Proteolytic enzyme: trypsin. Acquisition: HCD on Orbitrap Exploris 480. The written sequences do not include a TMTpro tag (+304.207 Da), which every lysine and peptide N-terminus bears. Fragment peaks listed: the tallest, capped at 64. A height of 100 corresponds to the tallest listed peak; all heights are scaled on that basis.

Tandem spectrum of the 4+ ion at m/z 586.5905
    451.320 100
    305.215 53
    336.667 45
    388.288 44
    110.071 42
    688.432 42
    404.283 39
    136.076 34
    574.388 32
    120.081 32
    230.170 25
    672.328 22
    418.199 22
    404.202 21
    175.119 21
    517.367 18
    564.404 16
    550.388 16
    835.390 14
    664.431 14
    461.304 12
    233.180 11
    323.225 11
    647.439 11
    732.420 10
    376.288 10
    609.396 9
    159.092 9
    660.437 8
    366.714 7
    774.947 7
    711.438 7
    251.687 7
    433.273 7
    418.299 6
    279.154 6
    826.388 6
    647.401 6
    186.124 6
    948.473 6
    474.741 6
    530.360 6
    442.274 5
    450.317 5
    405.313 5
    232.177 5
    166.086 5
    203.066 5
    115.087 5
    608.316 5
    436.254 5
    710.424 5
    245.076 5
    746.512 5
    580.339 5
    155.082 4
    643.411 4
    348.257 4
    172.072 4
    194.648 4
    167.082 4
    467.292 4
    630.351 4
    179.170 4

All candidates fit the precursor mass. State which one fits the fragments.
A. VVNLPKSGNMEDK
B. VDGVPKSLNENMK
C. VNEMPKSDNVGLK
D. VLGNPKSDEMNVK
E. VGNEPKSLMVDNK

Option D: VLGNPKSDEMNVK. How many b and y ions does each candidate match? 2 for A, 2 for B, 3 for C, 10 for D and 3 for E.

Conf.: 0.99
Assigned peaks:
ion	m/z
y1	451.320
whole tag	305.215
b4	688.432
b1	404.283
b3	574.388
b2	517.367
y2	550.388
y3	664.431
int. PKSD	732.420
a1	376.288
b6++	609.396
a4	660.437
b9++	774.947
y3-NH3	647.401
b8++	710.424